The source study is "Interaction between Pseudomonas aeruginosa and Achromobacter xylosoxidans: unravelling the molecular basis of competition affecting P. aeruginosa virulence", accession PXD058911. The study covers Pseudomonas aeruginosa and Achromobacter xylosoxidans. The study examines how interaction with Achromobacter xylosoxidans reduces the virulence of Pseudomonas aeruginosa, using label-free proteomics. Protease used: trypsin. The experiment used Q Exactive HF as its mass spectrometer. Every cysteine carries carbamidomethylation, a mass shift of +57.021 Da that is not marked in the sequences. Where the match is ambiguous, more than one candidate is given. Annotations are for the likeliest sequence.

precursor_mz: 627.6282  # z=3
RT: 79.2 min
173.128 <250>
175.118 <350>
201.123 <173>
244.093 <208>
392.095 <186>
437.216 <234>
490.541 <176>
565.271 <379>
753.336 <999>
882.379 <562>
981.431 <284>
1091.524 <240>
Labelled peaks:
753.34  y6+
882.38  y7+
565.27  y4+
175.12  y1+
981.43  y8+
173.13  a2+
437.22  y3+
244.09  internal EN
201.12  b2+
Best candidate: SLENELDVVEGMQFDR
P(correct): 0.45
Observed mass: 1879.863 Da